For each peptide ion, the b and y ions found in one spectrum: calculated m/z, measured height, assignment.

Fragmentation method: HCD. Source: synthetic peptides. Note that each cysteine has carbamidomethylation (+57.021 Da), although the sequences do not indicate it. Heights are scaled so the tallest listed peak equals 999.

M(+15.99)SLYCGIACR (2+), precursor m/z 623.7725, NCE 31
175.119 ... 86 = y1
235.075 ... 409 = b2
335.150 ... 80 = y2
348.159 ... 473 = b3
368.665 ... 22 = y6++
406.187 ... 270 = y3
450.197 ... 27 = y7++
511.222 ... 35 = b4
519.271 ... 59 = y4
576.292 ... 495 = y5
736.323 ... 780 = y6
899.386 ... 999 = y7
1012.470 ... 314 = y8
1099.502 ... 143 = y9

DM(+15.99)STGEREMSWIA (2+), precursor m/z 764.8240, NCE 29
203.139 ... 787 = y2
263.070 ... 523 = b2
350.102 ... 123 = b3
389.218 ... 52 = y3
461.682 ... 75 = b8++
527.202 ... 69 = b9++
570.718 ... 246 = b10++
663.758 ... 390 = b11++
793.315 ... 70 = b7
922.357 ... 127 = b8
1053.398 ... 350 = b9
1078.499 ... 133 = y9
1140.430 ... 964 = b10
1179.546 ... 105 = y10
1266.578 ... 260 = y11
1326.509 ... 999 = b11

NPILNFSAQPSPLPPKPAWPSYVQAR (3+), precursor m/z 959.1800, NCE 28
175.119 ... 171 = y1
212.103 ... 200 = b2
325.187 ... 637 = b3
438.271 ... 179 = b4
552.314 ... 66 = b5
651.851 ... 99 = y11++
699.382 ... 103 = b6
748.904 ... 999 = y13++
820.431 ... 227 = y7
946.015 ... 431 = y17++
985.510 ... 85 = b9
1045.563 ... 126 = y19++
1089.079 ... 228 = y20++
1162.613 ... 192 = y21++
1174.600 ... 368 = y10
1219.634 ... 250 = y22++
1276.176 ... 235 = y23++
1399.748 ... 152 = y12
1496.801 ... 352 = y13

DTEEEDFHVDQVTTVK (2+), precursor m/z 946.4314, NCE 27
147.113 ... 555 = y1
217.082 ... 225 = b2
246.181 ... 450 = y2
346.124 ... 271 = b3
347.229 ... 481 = y3
448.277 ... 690 = y4
475.167 ... 373 = b4
513.783 ... 143 = y9++
547.345 ... 204 = y5
587.317 ... 153 = y10++
604.210 ... 233 = b5
644.830 ... 135 = y11++
673.263 ... 227 = b11++
675.404 ... 405 = y6
709.352 ... 252 = y12++
719.237 ... 391 = b6
722.797 ... 220 = b12++
773.321 ... 82 = b13++
773.873 ... 433 = y13++
790.430 ... 835 = y7
838.394 ... 281 = y14++
866.305 ... 237 = b7
888.918 ... 483 = y15++
1003.364 ... 592 = b8
1026.558 ... 999 = y9
1102.432 ... 439 = b9
1173.626 ... 403 = y10
1217.459 ... 276 = b10
1288.653 ... 344 = y11
1345.518 ... 319 = b11
1417.696 ... 250 = y12
1444.586 ... 345 = b12
1545.634 ... 80 = b13
1646.682 ... 93 = b14
1745.750 ... 69 = b15

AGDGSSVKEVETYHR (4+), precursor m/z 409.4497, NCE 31
129.066 ... 284 = b2
156.593 ... 45 = y2++
175.119 ... 445 = y1
238.124 ... 94 = y3++
244.093 ... 15 = b3
288.648 ... 157 = y4++
312.178 ... 492 = y2
353.169 ... 17 = y5++
354.517 ... 14 = y8+++
402.704 ... 48 = y6++
416.551 ... 18 = y10+++
445.561 ... 21 = y11+++
464.569 ... 93 = y12+++
475.241 ... 578 = y3
502.911 ... 59 = y13+++
531.272 ... 488 = y8++
576.289 ... 999 = y4
580.807 ... 122 = y9++
624.323 ... 241 = y10++
667.839 ... 110 = y11++
696.349 ... 297 = y12++
705.331 ... 776 = y5
804.400 ... 458 = y6
933.442 ... 671 = y7
1061.537 ... 243 = y8

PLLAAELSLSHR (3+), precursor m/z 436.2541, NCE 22
156.593 ... 4 = y2++
175.119 ... 49 = y1
200.109 ... 36 = y3++
211.144 ... 283 = b2
256.651 ... 83 = y4++
300.167 ... 195 = y5++
312.178 ... 77 = y2
324.228 ... 82 = b3
356.709 ... 162 = y6++
395.265 ... 68 = b4
399.210 ... 460 = y3
421.230 ... 40 = y7++
456.749 ... 112 = y8++
466.302 ... 116 = b5
492.267 ... 268 = y9++
512.294 ... 288 = y4
548.809 ... 999 = y10++
566.822 ... 13 = b11++
595.345 ... 457 = b6
599.326 ... 556 = y5
605.351 ... 309 = y11++
708.429 ... 101 = b7
712.410 ... 106 = y6
795.461 ... 67 = b8
841.453 ... 35 = y7
912.490 ... 39 = y8
983.527 ... 24 = y9

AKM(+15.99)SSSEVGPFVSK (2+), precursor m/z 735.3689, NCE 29
147.113 ... 357 = y1
200.139 ... 999 = b2
234.145 ... 802 = y2
333.213 ... 267 = y3
347.175 ... 303 = b3
434.207 ... 74 = b4
495.732 ... 47 = b10++
521.239 ... 61 = b5
577.334 ... 353 = y5
634.356 ... 999 = y6
635.803 ... 179 = y12++
699.850 ... 439 = y13++
733.424 ... 394 = y7
737.313 ... 174 = b7
836.382 ... 269 = b8
862.467 ... 141 = y8
893.403 ... 170 = b9
949.499 ... 543 = y9
1036.531 ... 598 = y10
1123.563 ... 929 = y11
1137.525 ... 231 = b11
1236.593 ... 198 = b12
1270.598 ... 857 = y12

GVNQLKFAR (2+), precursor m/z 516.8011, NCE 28
157.097 ... 155 = b2
175.119 ... 118 = y1
246.156 ... 107 = y2
271.140 ... 110 = b3
381.735 ... 57 = y6++
393.224 ... 405 = y3
394.227 ... 49 = b7++
399.199 ... 119 = b4
429.745 ... 8 = b8++
438.756 ... 999 = y7++
488.290 ... 95 = y8++
512.283 ... 108 = b5
521.319 ... 611 = y4
634.404 ... 444 = y5
640.378 ... 7 = b6
762.462 ... 214 = y6
787.446 ... 35 = b7
858.483 ... 44 = b8
876.505 ... 401 = y7

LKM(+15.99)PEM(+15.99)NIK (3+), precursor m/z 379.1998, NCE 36
147.113 ... 999 = y1
195.114 ... 474 = b3++
242.186 ... 602 = b2
260.197 ... 430 = y2
308.162 ... 22 = b5++
374.189 ... 191 = y6++
374.240 ... 382 = y3
389.222 ... 208 = b3
511.754 ... 31 = y8++
521.275 ... 445 = y4
615.317 ... 23 = b5
650.318 ... 138 = y5
747.371 ... 785 = y6
894.406 ... 33 = y7

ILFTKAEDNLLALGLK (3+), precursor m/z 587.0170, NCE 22
147.113 ... 7 = y1
227.175 ... 217 = b2
260.197 ... 2 = y2
307.715 ... 12 = y6++
317.218 ... 12 = y3
364.257 ... 5 = y7++
374.244 ... 10 = b3
402.237 ... 2 = b7++
421.279 ... 2 = y8++
430.302 ... 16 = y4
459.750 ... 4 = b8++
475.292 ... 3 = b4
501.340 ... 54 = y5
516.772 ... 24 = b9++
543.314 ... 3 = y10++
573.314 ... 34 = b10++
614.424 ... 102 = y6
629.856 ... 9 = b11++
642.880 ... 25 = y12++
665.374 ... 5 = b12++
693.404 ... 73 = y13++
721.916 ... 2 = b13++
727.508 ... 10 = y7
750.427 ... 4 = b14++
766.938 ... 999 = y14++
803.466 ... 3 = b7
823.480 ... 156 = y15++
841.551 ... 16 = y8
918.493 ... 5 = b8
956.578 ... 6 = y9
1032.536 ... 29 = b9
1085.620 ... 4 = y10
1145.620 ... 14 = b10
1156.657 ... 6 = y11

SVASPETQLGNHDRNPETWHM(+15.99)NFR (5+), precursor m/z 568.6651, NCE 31
175.119 ... 89 = y1
187.108 ... 999 = b2
258.145 ... 258 = b3
345.177 ... 92 = b4
360.666 ... 151 = y5++
436.230 ... 98 = y3
453.706 ... 68 = y6++
504.229 ... 88 = y7++
540.244 ... 79 = y12+++
568.608 ... 60 = b16+++
583.266 ... 242 = y4
617.277 ... 83 = y9++
623.945 ... 36 = y14+++
642.952 ... 314 = y15+++
674.299 ... 43 = y10++
680.647 ... 333 = y16+++
720.325 ... 242 = y5
723.333 ... 120 = y17+++
752.349 ... 182 = y11++
757.015 ... 557 = y18+++
800.030 ... 294 = y19+++
809.863 ... 39 = y12++
832.380 ... 254 = y20+++
878.392 ... 64 = y13++
906.404 ... 55 = y6
963.924 ... 158 = y15++
1007.452 ... 70 = y7
1020.466 ... 129 = y16++
1135.019 ... 40 = y18++

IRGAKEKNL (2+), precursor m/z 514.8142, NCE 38
132.102 ... 30 = y1
270.192 ... 13 = b2
398.251 ... 20 = b4
449.267 ... 21 = b8++
458.272 ... 999 = y8++
759.436 ... 109 = y7

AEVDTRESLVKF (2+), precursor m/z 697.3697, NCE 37
166.086 ... 53 = y1
201.087 ... 379 = b2
294.181 ... 503 = y2
300.155 ... 21 = b3
393.250 ... 33 = y3
401.190 ... 14 = b7++
415.182 ... 11 = b4
444.707 ... 22 = b8++
490.282 ... 15 = y8++
516.230 ... 14 = b5
672.331 ... 76 = b6
888.406 ... 428 = b8
979.557 ... 145 = y8
1001.490 ... 999 = b9
1094.584 ... 118 = y9
1100.558 ... 643 = b10
1193.652 ... 93 = y10
1228.653 ... 42 = b11